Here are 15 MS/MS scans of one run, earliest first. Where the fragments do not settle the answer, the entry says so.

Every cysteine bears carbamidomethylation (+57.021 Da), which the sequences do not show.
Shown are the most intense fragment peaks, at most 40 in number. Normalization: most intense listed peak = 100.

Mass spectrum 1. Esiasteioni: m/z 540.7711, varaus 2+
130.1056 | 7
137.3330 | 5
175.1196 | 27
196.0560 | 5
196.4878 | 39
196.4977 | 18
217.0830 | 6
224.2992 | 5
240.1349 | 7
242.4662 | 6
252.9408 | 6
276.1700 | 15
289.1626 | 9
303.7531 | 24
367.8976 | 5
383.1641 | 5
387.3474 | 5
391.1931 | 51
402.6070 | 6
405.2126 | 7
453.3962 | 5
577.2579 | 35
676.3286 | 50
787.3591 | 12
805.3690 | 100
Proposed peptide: FKEVADSER [0.99]
Mods: none; Residues whose order the peaks leave open: F1-K2, A5-D6, S7-E8
Ions assigned: y7 = 805.3690, y3 = 391.1931, y6 = 676.3286, y5 = 577.2579, y1 = 175.1196, b2 = 276.1700, y7-H2O = 787.3591, b3 = 405.2126, SE internal = 217.0830

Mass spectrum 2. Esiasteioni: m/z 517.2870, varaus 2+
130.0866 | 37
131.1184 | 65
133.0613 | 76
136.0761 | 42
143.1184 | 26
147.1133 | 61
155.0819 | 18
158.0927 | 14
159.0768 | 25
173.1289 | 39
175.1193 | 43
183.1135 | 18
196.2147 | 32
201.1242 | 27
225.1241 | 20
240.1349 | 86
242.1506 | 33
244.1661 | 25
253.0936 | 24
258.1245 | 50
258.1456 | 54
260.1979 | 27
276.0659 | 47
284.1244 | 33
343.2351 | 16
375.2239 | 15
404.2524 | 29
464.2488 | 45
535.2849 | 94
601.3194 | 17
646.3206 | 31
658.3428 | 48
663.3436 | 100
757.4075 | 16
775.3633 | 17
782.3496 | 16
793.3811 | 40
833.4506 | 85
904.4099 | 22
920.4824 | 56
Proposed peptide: LSGLQASTTR [0.99]
Mods: none; Residues whose order the peaks leave open: S7-T9
Ions assigned: y6 = 663.3436, y5 = 535.2849, b3-H2O = 240.1349, y8 = 833.4506, y9 = 920.4824, b3 = 258.1456, y4 = 464.2488, y1 = 175.1193, a2 = 173.1289, LQ internal = 242.1506, y6-NH3 = 646.3206, b2 = 201.1242, AS internal = 159.0768, b2-H2O = 183.1135, y1-NH3 = 158.0927
Probably co-isolated: DCVGPEVEK, charge 2, m/z 516.74; its peaks: y1 = 147.1133, b2 = 276.0659, y3 = 375.2239, y5 = 601.3194, y6 = 658.3428, y7 = 757.4075

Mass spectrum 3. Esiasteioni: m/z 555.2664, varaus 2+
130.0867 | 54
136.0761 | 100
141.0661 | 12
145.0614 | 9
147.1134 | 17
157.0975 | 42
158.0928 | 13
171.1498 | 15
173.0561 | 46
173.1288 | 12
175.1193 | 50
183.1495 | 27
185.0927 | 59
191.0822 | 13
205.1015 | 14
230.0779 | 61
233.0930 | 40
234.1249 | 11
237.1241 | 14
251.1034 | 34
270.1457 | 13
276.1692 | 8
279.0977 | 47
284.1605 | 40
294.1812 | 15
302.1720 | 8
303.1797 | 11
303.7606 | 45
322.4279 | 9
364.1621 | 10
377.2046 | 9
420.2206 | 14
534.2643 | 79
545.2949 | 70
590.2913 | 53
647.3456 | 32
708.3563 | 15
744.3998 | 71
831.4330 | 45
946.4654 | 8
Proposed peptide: YDSPINSASR [0.99]
Mods: none; Residues whose order the peaks leave open: S7-S9
Ions assigned: immonium Y = 136.0761, y5 = 534.2643, y7 = 744.3998, y1 = 175.1193, b2 = 279.0977, y8 = 831.4330, a2 = 251.1034, y6 = 647.3456, y4 = 420.2206, y1-NH3 = 158.0928, y9 = 946.4654

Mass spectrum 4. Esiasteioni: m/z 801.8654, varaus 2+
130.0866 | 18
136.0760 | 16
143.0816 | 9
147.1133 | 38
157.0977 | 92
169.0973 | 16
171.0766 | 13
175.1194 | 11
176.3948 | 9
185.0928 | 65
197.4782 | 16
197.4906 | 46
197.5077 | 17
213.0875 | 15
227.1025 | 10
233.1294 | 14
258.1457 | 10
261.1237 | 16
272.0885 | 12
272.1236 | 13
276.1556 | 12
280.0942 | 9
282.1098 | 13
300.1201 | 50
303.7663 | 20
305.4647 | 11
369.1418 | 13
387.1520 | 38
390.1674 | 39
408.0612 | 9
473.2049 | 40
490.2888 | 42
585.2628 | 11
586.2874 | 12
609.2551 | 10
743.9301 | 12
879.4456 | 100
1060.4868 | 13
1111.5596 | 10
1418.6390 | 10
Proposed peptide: SPSDSSYPYETIEK [0.99]
Mods: none; Residues whose order the peaks leave open: S1-P2, S5-Y7, P8-E10, T11-I12
Ions assigned: y7 = 879.4456, a2 = 157.0977, b2 = 185.0928, PSD internal = 300.1201, y4 = 490.2888, PYE internal = 390.1674, y1 = 147.1133, b4 = 387.1520, y1-NH3 = 130.0866, YP internal = 261.1237, immonium Y = 136.0760, YP-CO internal = 233.1294, b4-H2O = 369.1418, PSD-H2O internal = 282.1098, b3 = 272.1236, y2 = 276.1556, y2-H2O = 258.1457, y12 = 1418.6390

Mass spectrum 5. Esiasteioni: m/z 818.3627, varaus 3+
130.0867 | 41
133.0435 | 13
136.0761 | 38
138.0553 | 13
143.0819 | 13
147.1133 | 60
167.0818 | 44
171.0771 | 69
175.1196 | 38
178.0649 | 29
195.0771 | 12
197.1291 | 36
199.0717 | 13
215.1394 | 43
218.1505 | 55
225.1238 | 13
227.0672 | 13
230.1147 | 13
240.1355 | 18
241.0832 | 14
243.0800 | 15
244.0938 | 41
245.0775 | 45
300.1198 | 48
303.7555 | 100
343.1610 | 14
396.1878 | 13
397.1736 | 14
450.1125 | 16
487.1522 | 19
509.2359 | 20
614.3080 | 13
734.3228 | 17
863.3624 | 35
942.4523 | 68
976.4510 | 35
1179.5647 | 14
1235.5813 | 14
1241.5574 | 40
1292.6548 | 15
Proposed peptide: [Gln->pyro-Glu]-QMEDEKNSFKEQLEEEEEAK [0.90]
Mods: cyclisation to pyroglutamate on the N-terminus; Residues whose order the peaks leave open: Q1-M2, E3-D4, E5-Q12
Ions assigned: y1 = 147.1133, y2 = 218.1505, y1-NH3 = 130.0867, y7 = 863.3624, y8 = 976.4510, b4 = 487.1522, y6 = 734.3228, b2 = 243.0800

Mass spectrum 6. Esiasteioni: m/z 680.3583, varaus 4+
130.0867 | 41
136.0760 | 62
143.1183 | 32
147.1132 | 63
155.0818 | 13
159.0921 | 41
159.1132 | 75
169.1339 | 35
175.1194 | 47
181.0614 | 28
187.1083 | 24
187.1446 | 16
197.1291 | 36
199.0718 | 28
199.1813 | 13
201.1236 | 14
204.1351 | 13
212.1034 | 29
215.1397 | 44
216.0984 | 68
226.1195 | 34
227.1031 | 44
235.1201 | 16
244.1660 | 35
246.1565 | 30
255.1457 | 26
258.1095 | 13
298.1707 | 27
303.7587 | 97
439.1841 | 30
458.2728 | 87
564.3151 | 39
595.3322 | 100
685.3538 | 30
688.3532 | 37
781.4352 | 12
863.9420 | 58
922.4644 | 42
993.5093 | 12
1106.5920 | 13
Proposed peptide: [Gln->pyro-Glu]-QLPVLPRPRPEEDTDPNSVHSVPR [0.60]
Ions assigned: y5 = 595.3322, y4 = 458.2728, b15(2+) = 863.9420, y1 = 175.1194, a2 = 197.1291, y5(2+) = 298.1707, y2-NH3 = 255.1457, y7 = 781.4352

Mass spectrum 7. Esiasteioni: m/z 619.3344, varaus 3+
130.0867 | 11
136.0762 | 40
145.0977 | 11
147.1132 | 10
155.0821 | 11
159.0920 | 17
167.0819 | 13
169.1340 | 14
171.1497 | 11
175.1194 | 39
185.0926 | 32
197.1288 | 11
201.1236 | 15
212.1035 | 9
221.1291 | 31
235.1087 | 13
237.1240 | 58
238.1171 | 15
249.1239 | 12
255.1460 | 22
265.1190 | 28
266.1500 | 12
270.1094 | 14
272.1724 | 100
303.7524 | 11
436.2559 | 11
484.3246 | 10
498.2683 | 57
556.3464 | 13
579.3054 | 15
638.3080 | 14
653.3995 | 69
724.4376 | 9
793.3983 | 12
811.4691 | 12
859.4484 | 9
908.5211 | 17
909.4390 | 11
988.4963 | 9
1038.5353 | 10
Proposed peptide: TYITDPVSAPSAPPLQAK [0.90]
Mods: none; Residues whose order the peaks leave open: T1-Y2, I3-A9, P14-A17
Ions assigned: y6 = 653.3995, a2 = 237.1240, immonium Y = 136.0762, b2 = 265.1190, y9 = 908.5211, y2-NH3 = 201.1236, y5 = 556.3464, APP internal = 266.1500, y8 = 811.4691, PPLQ internal = 436.2559, y1-NH3 = 130.0867, y1 = 147.1132, y7 = 724.4376

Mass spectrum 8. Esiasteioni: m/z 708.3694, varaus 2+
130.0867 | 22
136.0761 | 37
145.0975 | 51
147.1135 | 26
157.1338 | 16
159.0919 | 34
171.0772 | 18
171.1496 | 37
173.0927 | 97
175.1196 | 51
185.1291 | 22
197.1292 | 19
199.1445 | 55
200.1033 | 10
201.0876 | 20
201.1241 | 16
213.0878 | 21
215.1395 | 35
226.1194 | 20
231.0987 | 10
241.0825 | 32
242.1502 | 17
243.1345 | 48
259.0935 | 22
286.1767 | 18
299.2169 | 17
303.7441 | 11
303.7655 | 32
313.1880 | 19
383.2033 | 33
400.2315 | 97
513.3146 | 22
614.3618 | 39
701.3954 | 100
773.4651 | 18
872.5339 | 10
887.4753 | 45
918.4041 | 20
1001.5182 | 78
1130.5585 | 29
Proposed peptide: TALENWSTLPGAR [0.99]
Mods: none; Residues whose order the peaks leave open: T1-A2, P10-A12
Ions assigned: y7 = 701.3954, y4 = 400.2315, b2 = 173.0927, y9 = 1001.5182, a2 = 145.0975, y1 = 175.1196, LE internal = 243.1345, y8 = 887.4753, y6 = 614.3618, TL internal = 215.1395, immonium W = 159.0919, y4-NH3 = 383.2033, y10 = 1130.5585, AL internal = 185.1291, y5 = 513.3146, PGA internal = 226.1194, TL-H2O internal = 197.1292, b3 = 286.1767, AL-CO internal = 157.1338

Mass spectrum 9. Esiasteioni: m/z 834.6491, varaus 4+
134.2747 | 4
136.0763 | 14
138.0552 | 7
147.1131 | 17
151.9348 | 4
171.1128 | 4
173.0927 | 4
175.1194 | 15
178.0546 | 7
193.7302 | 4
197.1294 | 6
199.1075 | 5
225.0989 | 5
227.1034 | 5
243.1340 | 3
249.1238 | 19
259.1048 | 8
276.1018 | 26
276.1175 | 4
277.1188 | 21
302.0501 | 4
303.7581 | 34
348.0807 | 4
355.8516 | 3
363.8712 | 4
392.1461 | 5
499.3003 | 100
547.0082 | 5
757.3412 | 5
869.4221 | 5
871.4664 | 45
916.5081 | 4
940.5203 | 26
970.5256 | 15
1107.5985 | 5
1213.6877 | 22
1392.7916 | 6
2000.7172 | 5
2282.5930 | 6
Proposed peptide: FEAGQSHAGVVQYSHNQMQEHVGLSDPNIR [0.90]
Mods: none; Residues whose order the peaks leave open: F1-E2, A3-H15, N16-E20, G23-D26, P27-I29
Ions assigned: y4 = 499.3003, y8 = 871.4664, b2 = 277.1188, a2 = 249.1238, y9 = 970.5256, y1 = 175.1194, immonium Y = 136.0763, SH internal = 225.0989, y15(2+) = 869.4221, y10 = 1107.5985, GL internal = 171.1128

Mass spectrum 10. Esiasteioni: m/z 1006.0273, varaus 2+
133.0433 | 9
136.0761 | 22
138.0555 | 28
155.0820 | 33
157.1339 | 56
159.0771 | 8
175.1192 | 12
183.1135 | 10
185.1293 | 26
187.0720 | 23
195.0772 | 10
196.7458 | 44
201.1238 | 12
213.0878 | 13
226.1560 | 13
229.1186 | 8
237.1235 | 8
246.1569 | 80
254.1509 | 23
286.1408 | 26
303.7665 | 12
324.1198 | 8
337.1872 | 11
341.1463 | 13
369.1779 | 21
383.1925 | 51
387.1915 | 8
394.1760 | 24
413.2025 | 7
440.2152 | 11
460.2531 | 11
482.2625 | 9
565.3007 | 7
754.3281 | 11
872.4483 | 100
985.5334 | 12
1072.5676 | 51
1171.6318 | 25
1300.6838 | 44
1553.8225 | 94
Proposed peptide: GEVTAPGVEVSLPSVEVDAR [0.99]
Mods: none; Residues whose order the peaks leave open: G1-E2, P6-V8, P13-E16, V17-D18
Ions assigned: y8 = 872.4483, y15 = 1553.8225, y2 = 246.1569, y10 = 1072.5676, PGVE internal = 383.1925, y12 = 1300.6838, PG internal = 155.0820, b3 = 286.1408, y11 = 1171.6318, b2 = 187.0720, PGV internal = 254.1509, b4-H2O = 369.1779, y1 = 175.1192, y9 = 985.5334, VT internal = 201.1238, y4 = 460.2531, b5-H2O = 440.2152, VT-H2O internal = 183.1135, PGVEV internal = 482.2625, b4 = 387.1915, EV internal = 229.1186, a2 = 159.0771, PSVE internal = 413.2025

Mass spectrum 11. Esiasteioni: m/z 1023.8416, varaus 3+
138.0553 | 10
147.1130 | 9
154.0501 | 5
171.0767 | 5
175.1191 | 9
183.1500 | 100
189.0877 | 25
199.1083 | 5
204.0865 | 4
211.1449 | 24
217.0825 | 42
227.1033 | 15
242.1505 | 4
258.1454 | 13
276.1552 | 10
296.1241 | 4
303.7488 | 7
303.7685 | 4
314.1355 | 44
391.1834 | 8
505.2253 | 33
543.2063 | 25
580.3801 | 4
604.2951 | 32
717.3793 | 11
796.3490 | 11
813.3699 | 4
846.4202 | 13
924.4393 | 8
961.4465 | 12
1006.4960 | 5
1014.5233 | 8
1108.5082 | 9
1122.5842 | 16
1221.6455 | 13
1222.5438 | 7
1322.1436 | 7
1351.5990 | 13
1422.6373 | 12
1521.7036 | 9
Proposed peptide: SEPIPESNDGPVKVVVAENFDEIVNDEK [0.99]
Mods: none; Residues whose order the peaks leave open: S1-E2, P5-V15, E18-N19
Ions assigned: PI-CO internal = 183.1500, b3 = 314.1355, b2 = 217.0825, y4 = 505.2253, y5 = 604.2951, a2 = 189.0877, PESND internal = 543.2063, PI internal = 211.1449, EP internal = 227.1033, y7 = 846.4202, y2-H2O = 258.1454, y11 = 1351.5990, y8 = 961.4465, y12 = 1422.6373, y6 = 717.3793, y2 = 276.1552, y1 = 147.1130, y9 = 1108.5082, y13 = 1521.7036, y3 = 391.1834, y24(2+) = 1322.1436, EP-CO internal = 199.1083, b3-H2O = 296.1241

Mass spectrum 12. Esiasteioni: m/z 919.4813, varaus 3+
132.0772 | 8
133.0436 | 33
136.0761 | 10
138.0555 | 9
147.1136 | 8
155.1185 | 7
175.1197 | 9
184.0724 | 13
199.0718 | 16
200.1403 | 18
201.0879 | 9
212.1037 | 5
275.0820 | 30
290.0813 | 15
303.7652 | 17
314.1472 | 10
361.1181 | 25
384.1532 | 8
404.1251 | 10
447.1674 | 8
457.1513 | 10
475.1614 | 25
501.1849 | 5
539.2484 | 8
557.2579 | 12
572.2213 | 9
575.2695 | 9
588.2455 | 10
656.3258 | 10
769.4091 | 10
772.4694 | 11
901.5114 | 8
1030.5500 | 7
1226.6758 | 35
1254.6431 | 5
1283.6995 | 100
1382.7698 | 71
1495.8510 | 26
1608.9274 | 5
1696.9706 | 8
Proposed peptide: GGCEAIVDTGTSLIVGPVEEVRELQK [0.99]
Mods: only the fixed ones; Residues whose order the peaks leave open: G1-C3, V7-S12, P17-V18, V21-Q25
Ions assigned: y11 = 1283.6995, y12 = 1382.7698, y10 = 1226.6758, immonium C(cam) = 133.0436, b3 = 275.0820, y13 = 1495.8510, b5 = 475.1614, CEA internal = 361.1181, CE internal = 290.0813, y6 = 772.4694, b5-H2O = 457.1513, b6 = 588.2455, b4 = 404.1251, EA internal = 201.0879, y1 = 147.1136, a5 = 447.1674, y7 = 901.5114, y8 = 1030.5500, y14 = 1608.9274

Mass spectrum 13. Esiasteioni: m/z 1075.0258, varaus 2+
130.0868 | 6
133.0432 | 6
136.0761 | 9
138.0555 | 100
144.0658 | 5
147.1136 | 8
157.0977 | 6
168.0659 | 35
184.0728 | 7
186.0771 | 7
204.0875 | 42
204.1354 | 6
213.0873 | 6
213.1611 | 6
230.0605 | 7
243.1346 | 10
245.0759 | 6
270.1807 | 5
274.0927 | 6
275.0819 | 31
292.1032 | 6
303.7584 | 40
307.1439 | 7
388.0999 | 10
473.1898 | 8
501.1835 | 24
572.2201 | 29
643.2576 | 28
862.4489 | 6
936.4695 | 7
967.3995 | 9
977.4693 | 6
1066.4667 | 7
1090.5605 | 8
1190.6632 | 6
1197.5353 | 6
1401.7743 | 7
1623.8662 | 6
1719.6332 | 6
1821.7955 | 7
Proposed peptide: CNLDGSGLEIIDAMQSQLGK [0.90]
Mods: only the fixed ones; Residues whose order the peaks leave open: C1-N2, L3-I10, A13-L18
Ions assigned: b2 = 275.0819, y1 = 147.1136, y10 = 1090.5605, y9 = 977.4693, a1 = 133.0432, y2 = 204.1354, y8 = 862.4489, y1-NH3 = 130.0868

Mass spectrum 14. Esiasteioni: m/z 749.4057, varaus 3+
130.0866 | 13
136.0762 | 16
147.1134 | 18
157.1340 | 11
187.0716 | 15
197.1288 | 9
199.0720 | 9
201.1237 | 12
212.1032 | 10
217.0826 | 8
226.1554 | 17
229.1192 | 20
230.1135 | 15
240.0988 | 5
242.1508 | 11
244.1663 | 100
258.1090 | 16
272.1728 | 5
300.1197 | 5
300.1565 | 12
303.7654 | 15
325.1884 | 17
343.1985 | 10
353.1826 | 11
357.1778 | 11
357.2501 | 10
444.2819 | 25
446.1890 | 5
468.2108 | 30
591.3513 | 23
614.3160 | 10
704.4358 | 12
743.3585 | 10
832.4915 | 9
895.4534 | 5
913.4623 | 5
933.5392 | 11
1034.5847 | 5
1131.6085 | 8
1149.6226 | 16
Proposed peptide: EGALDLSGLGAIDTTQLFSLPK [0.99]
Mods: none; Residues whose order the peaks leave open: E1-G2, L4-G8, L9-G10, A11-I12
Ions assigned: y2 = 244.1663, b5-H2O = 468.2108, y4 = 444.2819, y5 = 591.3513, LD internal = 229.1192, y1 = 147.1134, y2-H2O = 226.1554, TQL-H2O internal = 325.1884, b3 = 258.1090, y10 = 1149.6226, a3 = 230.1135, b2 = 187.0716, y1-NH3 = 130.0866, y6 = 704.4358, ALD internal = 300.1565, LS internal = 201.1237, GALD internal = 357.1778, b4-H2O = 353.1826, y8 = 933.5392, QL internal = 242.1508, b8 = 743.3585, y3 = 357.2501, TQL internal = 343.1985, y7 = 832.4915, DT-H2O internal = 199.0720, y10-H2O = 1131.6085, DT internal = 217.0826, b3-H2O = 240.0988, b10-H2O = 895.4534, y9 = 1034.5847, b10 = 913.4623, DTTQ internal = 446.1890

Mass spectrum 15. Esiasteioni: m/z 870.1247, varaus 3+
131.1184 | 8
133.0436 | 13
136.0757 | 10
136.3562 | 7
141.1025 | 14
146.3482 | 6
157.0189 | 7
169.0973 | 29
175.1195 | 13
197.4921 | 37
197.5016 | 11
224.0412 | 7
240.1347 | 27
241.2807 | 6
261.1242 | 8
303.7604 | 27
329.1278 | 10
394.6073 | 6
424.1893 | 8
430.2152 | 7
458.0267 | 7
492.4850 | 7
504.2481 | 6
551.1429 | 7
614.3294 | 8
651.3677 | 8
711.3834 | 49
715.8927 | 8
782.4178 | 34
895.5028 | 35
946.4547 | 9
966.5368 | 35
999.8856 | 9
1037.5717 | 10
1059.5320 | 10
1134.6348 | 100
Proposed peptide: FGEGLLEAELAALCPAALAPYYLR [0.90]
Mods: only the fixed ones; Residues whose order the peaks leave open: F1-L5, L6-E9, A11-C14, Y21-L23
Ions assigned: y10 = 1134.6348, y5 = 711.3834, y8 = 966.5368, y7 = 895.5028, y6 = 782.4178, PA internal = 169.0973, PAA internal = 240.1347, PA-CO internal = 141.1025, y1 = 175.1195, immonium C(cam) = 133.0436, b10 = 1059.5320, y9 = 1037.5717, immonium Y = 136.0757, CPA internal = 329.1278, b9 = 946.4547, y4 = 614.3294, PY internal = 261.1242, PYY internal = 424.1893, b5 = 504.2481

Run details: This one is from Equus caballus. Label-free proteomics of horse cheek tooth dental pulp to characterise protein changes with ageing and dental disease. Teeth came from mature adult, old healthy and diseased (apical infection) horses, with old healthy teeth as age-matched controls for disease. Experimental condition: material: dental pulp of cheek tooth; extract: guanidine hydrochloride extract. The peptides come from proteins digested with trypsin. Mass spectrometer: Q Exactive HF.